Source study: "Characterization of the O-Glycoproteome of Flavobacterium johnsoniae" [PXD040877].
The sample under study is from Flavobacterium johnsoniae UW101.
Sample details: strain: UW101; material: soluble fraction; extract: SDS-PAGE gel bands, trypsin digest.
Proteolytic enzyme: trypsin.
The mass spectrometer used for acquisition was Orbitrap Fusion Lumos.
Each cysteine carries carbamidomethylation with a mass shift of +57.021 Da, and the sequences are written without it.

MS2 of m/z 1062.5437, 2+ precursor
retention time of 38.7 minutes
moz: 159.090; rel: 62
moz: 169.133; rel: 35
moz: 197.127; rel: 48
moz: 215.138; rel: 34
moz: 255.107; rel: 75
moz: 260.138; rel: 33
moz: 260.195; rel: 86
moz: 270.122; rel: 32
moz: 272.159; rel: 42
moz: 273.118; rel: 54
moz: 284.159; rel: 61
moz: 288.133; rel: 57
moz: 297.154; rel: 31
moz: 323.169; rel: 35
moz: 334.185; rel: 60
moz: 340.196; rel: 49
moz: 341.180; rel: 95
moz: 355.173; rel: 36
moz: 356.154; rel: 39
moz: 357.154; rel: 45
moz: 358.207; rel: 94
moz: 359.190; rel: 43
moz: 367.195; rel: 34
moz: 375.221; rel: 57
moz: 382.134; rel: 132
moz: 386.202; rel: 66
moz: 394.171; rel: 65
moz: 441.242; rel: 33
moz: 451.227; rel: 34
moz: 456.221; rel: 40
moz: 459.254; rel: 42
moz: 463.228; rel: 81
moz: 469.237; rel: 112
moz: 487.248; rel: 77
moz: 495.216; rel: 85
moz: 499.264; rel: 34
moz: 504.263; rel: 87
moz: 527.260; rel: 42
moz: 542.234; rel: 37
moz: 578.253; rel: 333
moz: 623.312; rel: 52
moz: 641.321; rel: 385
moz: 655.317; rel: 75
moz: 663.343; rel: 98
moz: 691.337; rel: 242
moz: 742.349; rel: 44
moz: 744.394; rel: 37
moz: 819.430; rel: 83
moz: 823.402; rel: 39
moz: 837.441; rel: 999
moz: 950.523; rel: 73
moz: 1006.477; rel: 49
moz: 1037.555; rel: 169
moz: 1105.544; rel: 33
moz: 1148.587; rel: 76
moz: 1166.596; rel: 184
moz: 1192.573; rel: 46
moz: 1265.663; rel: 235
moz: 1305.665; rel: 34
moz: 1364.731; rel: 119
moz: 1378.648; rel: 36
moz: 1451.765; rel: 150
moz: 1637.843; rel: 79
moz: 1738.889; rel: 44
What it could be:
1. GASGLTWSVVESIPVHEDIK	very high
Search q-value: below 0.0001 | Protein: Mannonate dehydratase (uxuA, A5FC71) | Residues: 62-81 | Protein's organism: Flavobacterium johnsoniae
Interpreted peaks: 837.44: y7; 641.32: y5; 578.25: internal PVHED; 691.34: internal PVHEDI; 1265.66: y11; 1166.60: y10; 1037.56: y9; 1451.77: y13; 382.13: internal HED; 1364.73: y12; 469.24: b6-H2O; 358.21: a5; 504.26: y4; 260.20: y2; 495.22: internal HEDI; 819.43: y14²⁺; 463.23: internal PVHE; 1637.84: y14; 487.25: b6; 1148.59: y10-H2O; 255.11: b4-H2O; 655.32: b7-H2O; 950.52: y8; 386.20: b5; 159.09: Imm-W; 334.19: internal PVH; 288.13: internal TW; 375.22: y3; 273.12: b4; 623.31: y5-H2O; 197.13: internal PV; 1738.89: y15; 742.35: b8-H2O; 359.19: internal SGLT; 272.16: internal GLT; 459.25: a6; 169.13: internal PV-CO; 215.14: internal LT; 260.14: internal TW-CO; 270.12: internal TW-H2O